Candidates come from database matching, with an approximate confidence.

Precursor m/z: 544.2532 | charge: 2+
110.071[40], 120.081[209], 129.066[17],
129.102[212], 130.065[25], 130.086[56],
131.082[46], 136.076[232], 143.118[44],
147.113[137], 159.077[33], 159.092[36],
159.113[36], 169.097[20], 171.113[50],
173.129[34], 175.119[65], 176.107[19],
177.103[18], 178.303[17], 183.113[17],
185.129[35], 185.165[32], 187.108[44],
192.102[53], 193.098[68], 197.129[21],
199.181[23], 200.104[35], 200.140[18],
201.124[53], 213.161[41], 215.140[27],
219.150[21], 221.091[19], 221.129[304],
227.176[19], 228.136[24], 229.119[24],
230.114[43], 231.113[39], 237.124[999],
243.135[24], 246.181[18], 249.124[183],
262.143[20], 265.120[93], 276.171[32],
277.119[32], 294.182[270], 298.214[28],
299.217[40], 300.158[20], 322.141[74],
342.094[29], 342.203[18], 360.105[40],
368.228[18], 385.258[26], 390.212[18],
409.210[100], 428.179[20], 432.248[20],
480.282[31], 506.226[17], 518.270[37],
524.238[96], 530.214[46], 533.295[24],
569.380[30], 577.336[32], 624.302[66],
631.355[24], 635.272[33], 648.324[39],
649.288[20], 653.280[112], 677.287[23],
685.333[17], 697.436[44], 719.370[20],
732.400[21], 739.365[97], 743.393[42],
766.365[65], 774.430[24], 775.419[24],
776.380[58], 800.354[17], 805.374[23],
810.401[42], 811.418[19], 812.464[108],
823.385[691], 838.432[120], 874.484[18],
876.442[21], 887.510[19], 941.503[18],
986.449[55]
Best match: TYGLEN(+0.98)DFK (almost certain)
Theoretical neutral mass: 1086.4870 Da
Mass error: +4.5 ppm
Share of listed intensity explained: 58%
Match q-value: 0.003
Observed mass: 1086.492 Da
Ion assignments: y1 at 147.113, y2 at 294.182, y3 at 409.210, y4 at 524.238, y5 at 653.280, y6 at 766.365, y7 at 823.385, y8 at 986.449, b2 at 265.120, b3 at 322.141, y1-H2O at 129.102, y1-NH3 at 130.086, y2-H2O at 276.171, y4-H2O at 506.226, y5-H2O at 635.272, y7-H2O at 805.374, a2 at 237.124, internal GL-CO at 143.118, internal GL at 171.113, internal YG-CO at 193.098, internal LE-CO at 215.140, internal YG at 221.091, internal LE at 243.135, internal GLE at 300.158, internal EN(+0.98)D-H2O at 342.094, internal EN(+0.98)D at 360.105, immonium F at 120.081, immonium Y at 136.076

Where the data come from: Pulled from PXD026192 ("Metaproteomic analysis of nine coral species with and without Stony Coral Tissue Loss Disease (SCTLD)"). Recorded for this sample: organism: Pseudodiploria clivosa; material: coral nubbin (tissue with skeleton). The enzyme used for digestion was trypsin. Mass spectrometer: Orbitrap Fusion Lumos.